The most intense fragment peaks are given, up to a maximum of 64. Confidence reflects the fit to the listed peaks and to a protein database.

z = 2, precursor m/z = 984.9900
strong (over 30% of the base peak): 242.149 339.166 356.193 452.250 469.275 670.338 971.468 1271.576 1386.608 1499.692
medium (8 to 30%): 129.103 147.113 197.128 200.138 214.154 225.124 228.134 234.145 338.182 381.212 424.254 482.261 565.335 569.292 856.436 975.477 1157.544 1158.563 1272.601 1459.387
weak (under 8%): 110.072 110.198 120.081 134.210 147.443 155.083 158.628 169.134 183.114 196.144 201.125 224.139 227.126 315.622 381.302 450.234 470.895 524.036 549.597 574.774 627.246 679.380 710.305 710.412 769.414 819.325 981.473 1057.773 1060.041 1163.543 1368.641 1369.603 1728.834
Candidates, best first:
1. NLKLLDNWDSVTSTFSK picked at isotope +1 [80%]
2. N(+0.98)LKLLDNWDSVTSTFSK [10%]
A deamidated peptide is hard to tell from a heavier isotope of the unmodified one.
Source protein: Apolipoprotein A-I (APOA1, P02647); Protein positions: 67-83; Organism: Homo sapiens; Neutral mass: 1967.965 Da (M+1 peak)
Ion assignments for the first candidate:
147.11,y1 +K
234.15,y2 +S
381.21,y3 +F
482.26,y4 +T
569.29,y5 +S
670.34,y6 +T
769.41,y7 +V
856.44,y8 +S
971.47,y9 +D
1157.54,y10 +W
1271.58,y11 +N
1386.61,y12 +D
1499.69,y13 +L
228.13,b2 +NL
129.10,y1-18
1369.60,y12-17
200.14,a2
120.08,F immonium

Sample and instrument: Species: Homo sapiens. Note that fragmentation was by HCD.